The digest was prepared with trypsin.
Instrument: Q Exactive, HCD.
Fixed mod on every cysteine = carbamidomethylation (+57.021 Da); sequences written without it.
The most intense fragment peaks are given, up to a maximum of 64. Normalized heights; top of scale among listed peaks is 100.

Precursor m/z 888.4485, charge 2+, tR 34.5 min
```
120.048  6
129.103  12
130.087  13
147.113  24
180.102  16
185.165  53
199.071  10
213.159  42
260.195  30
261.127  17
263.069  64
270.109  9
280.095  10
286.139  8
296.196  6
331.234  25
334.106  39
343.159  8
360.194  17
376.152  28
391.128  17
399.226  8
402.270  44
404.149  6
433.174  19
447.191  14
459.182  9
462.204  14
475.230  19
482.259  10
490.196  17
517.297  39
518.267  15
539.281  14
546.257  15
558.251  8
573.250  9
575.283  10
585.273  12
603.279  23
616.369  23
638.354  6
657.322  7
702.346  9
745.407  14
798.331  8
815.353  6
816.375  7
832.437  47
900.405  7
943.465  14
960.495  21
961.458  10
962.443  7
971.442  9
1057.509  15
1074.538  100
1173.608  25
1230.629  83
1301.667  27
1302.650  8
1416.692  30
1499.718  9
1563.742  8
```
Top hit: VLM(+15.99)DAGVNQSEVDAAIK
Confidence: 0.99
Theoretical neutral mass: 1774.8771 Da; Precursor error: +3.0 ppm; Bonds covered: 15 of 16; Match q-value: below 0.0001
Ions assigned:
y1: 147.113
y2: 260.195
y3: 331.234
y4: 402.270
y5: 517.297
y6: 616.369
y7: 745.407
y8: 832.437
y9: 960.495
y10: 1074.538
y11: 1173.608
y12: 1230.629
y13: 1301.667
y14: 1416.692
b2: 213.159
b3: 360.194
b5: 546.257
b6: 603.279
b7: 702.346
y1-H2O: 129.103
y1-NH3: 130.087
y9-NH3: 943.465
y10-NH3: 1057.509
b3-CH4SO: 296.196
b5-CH4SO: 482.259
b6-CH4SO: 539.281
b6-H2O: 585.273
a2: 185.165
a6: 575.283
int(LM(+15.99)): 261.127
int(M(+15.99)D): 263.069
int(VDA): 286.139
int(M(+15.99)DA): 334.106
int(DAGV): 343.159
int(LM(+15.99)D): 376.152
int(M(+15.99)DAG): 391.128
int(LM(+15.99)DA): 447.191
int(NQSE): 459.182